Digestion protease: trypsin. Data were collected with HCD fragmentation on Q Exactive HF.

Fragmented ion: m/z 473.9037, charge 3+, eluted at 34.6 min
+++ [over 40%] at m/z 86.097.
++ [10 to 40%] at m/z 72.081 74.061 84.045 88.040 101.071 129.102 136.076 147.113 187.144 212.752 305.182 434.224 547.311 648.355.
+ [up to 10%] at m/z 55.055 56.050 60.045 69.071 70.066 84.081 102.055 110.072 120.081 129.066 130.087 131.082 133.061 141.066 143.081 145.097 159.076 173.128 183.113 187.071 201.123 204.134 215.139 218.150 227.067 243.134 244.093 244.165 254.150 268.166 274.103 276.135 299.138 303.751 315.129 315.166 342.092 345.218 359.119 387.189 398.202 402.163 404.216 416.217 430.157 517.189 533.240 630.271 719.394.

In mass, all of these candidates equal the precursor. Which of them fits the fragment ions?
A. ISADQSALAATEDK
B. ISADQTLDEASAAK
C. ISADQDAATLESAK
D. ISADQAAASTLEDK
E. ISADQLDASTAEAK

C, namely ISADQDAATLESAK. b and y ions with a match: 4 for A, 6 for B, 11 for C, 4 for D and 5 for E.

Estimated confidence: 99%
Annotation: 147.113: y1 | 74.061: y1 2+ | 218.150: y2 | 305.182: y3 | 434.224: y4 | 547.311: y5 | 648.355: y6 | 719.394: y7 | 201.123: b2 | 387.189: b4 | 630.271: b6 | 129.102: y1-H2O | 130.087: y1-NH3 | 416.217: y4-H2O | 183.113: b2-H2O | 254.150: b3-H2O | 173.128: a2 | 244.165: a3 | 131.082: int. SA-CO | 141.066: int. SA-H2O | 143.081: int. AA | 159.076: int. SA | 187.071: int. AD | 187.144: int. TL-CO | 215.139: int. TL | 243.134: int. LE | 244.093: int. DQ | 274.103: int. SAD | 315.129: int. ADQ | 359.119: int. DQD | 402.163: int. SADQ | 430.157: int. ADQD | 60.045: immonium S | 84.045: immonium E-H2O | 84.081: immonium K-NH3 | 86.097: immonium L/I | 88.040: immonium D | 101.071: immonium Q | 102.055: immonium E